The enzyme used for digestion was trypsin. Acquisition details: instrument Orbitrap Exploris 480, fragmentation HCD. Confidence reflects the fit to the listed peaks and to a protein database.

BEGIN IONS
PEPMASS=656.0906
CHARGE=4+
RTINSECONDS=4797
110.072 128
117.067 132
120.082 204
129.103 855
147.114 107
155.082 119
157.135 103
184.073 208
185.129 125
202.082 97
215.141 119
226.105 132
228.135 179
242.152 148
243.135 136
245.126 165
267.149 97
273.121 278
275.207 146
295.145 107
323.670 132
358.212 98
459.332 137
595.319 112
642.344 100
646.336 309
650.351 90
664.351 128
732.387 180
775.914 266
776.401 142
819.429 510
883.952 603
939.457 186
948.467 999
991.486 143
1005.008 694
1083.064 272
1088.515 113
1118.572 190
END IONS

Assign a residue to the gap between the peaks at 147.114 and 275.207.
Delta = 128.093; match: lysine (K) (residue mass 128.095).

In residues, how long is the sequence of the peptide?
The peptide is 25 residues long.

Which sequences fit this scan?
1. GSGAIAGVLEESSGQRWSFQDALKK - very high, 99%

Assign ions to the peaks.
117.067,a2
120.082,Imm-F
129.103,y1-H2O
147.114,y1
157.135,int AI-CO
184.073,b3-H2O
185.129,int AI
202.082,b3
215.141,int LE-CO
228.135,int AGV
242.152,int GAI
243.135,int LE
245.126,a4
273.121,b4
275.207,y2
459.332,y4
595.319,b8-H2O
732.387,y12 2+
775.914,y13 2+
819.429,y14 2+
883.952,y15 2+
939.457,y16-H2O 2+
948.467,y16 2+
1005.008,y17 2+
1083.064,y19 2+
1118.572,y20 2+

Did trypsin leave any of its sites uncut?
2: after R16 and K24.

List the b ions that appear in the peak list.
b3 and b4.

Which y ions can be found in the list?
y1, y2, y4, y12, y13, y14, y15, y16, y17, y19 and y20.

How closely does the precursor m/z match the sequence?
Taking 656.0884 as the calculated m/z, the error equals +3.3 ppm.